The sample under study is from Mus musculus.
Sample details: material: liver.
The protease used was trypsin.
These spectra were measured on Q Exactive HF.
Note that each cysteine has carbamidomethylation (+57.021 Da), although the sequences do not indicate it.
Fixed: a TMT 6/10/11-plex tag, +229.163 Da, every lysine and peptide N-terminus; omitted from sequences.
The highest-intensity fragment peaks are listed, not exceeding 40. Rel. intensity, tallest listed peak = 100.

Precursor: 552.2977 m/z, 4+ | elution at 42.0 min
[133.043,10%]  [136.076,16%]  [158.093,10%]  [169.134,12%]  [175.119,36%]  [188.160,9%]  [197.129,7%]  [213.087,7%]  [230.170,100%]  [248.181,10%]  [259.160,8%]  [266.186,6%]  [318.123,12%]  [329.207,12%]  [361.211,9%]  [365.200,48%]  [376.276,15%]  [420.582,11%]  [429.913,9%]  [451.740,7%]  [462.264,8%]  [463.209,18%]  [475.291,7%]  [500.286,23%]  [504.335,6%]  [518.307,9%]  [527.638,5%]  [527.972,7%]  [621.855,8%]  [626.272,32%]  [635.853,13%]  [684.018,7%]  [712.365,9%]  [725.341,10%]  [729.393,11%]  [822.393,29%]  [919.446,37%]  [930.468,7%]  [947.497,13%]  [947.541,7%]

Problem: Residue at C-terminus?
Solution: R, that is, arginine.

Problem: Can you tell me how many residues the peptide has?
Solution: Residue count: 15.

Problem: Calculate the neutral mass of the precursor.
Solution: The value is 2205.162 Da, the product of (m/z − 1.00728) and 4.

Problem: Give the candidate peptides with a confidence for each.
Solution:
1. MRPDNSKPPVYGACR, 99%

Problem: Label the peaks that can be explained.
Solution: 133.043 immonium C(cam), 136.076 immonium Y, 158.093 y1-NH3, 169.134 internal PV-CO, 175.119 y1, 197.129 internal PV, 213.087 internal PD, 230.170 whole tag, 259.160 b2++, 318.123 y2-NH3, 361.211 b1, 365.200 b4++, 429.913 b7+++, 462.264 b8+++, 463.209 y4, 500.286 b2-NH3, 527.638 b10+++, 527.972 b10+++ isotope, 626.272 y5, 635.853 b7-NH3++, 712.365 b4-NH3, 725.341 y6, 729.393 b4, 822.393 y7, 919.446 y8, 930.468 b6

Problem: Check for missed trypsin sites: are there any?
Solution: No site was missed.